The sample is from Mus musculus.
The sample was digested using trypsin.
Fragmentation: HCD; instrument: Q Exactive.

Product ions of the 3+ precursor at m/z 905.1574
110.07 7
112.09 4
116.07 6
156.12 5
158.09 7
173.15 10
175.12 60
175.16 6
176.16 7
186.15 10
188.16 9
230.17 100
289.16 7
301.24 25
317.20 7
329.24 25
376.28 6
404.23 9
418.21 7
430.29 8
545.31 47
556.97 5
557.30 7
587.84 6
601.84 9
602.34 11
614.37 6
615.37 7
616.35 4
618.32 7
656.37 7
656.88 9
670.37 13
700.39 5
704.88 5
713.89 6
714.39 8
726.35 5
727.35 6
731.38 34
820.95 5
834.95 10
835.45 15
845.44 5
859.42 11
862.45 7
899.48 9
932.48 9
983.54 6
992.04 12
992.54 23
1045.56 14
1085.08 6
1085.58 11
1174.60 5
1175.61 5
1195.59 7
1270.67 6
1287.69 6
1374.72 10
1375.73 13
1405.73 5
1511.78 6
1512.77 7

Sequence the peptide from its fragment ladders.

Precursor (3+) at m/z 905.1574: neutral mass 2712.450 Da.

y series, read from the C-terminus, starting from water plus a proton (19.018):
y1 175.12: +156.10 = R
y3 418.21: +243.09 = a gap that may be D + Q, or E + N, or G + W (this step gives no order)
y5 618.32: +200.11 = a gap that may be L/I + S, or T + V (this step gives no order)
y7 845.44: +227.12 = a gap that may be A + R, or L/I + N, or Q + V (this step gives no order)
y8 932.48: +87.04 = S
y9 1045.56: +113.08 = L/I
y10 1174.60: +129.04 = E
y11 1287.69: +113.09 = L/I
y12 1374.72: +87.03 = S
y13 1511.78: +137.06 = H
MH+ minus the last y ion: 1201.68 = residues left unassigned

In the b series, reading runs from the N-terminus and begins at a proton (1.007):
b1 329.24: +328.23 = V with the terminal +229.16
b2 430.29: +101.05 = T
b3 545.31: +115.02 = D
b4 616.35: +71.04 = A
b5 731.38: +115.03 = D

From b 731.38, y 1511.78 and the neutral mass: 471.30 = a gap that may be K(+229.16) + N (this step gives no order)

Sequence with mass gaps: [+229.1629]-VTDAD<gap 471.30>HSLELS<gap 227.12><gap 200.11><gap 243.09>R. Any L could be I.

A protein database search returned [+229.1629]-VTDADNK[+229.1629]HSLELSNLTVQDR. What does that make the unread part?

NK[+229.1629] accounts for the 471.30 gap (calc. 471.301).
NL accounts for the 227.12 gap (calc. 227.127).
TV accounts for the 200.11 gap (calc. 200.116).
QD accounts for the 243.09 gap (calc. 243.086).
Whole peptide: calculated 2712.445 Da, measured 2712.450.

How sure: secure, 99%
What each peak is: {"230.17": "cleaved tag", "175.12": "y1", "545.31": "b3", "731.38": "b5", "329.24": "b1", "301.24": "a1", "835.45": "b11 2+ M+1", "1045.56": "y9", "1375.73": "y12 M+1", "670.37": "b8 2+", "602.34": "b7 2+ M+1", "1085.58": "y17 2+ M+1", "1374.72": "y12", "834.95": "b11 2+", "601.84": "b7 2+", "932.48": "y8", "899.48": "prec-NH3 3+", "430.29": "b2", "714.39": "b9 2+ M+1", "418.21": "y3", "158.09": "y1-NH3", "618.32": "y5", "110.07": "immonium H", "1512.77": "y13 M+1", "1270.67": "y11-NH3", "983.54": "y15-NH3 2+", "1085.08": "y17 2+", "1287.69": "y11", "1511.78": "y13", "713.89": "b9 2+", "1175.61": "y10 M+1", "845.44": "y7", "704.88": "b9-H2O 2+", "1174.60": "y10", "616.35": "b4", "112.09": "immonium R-NH3"}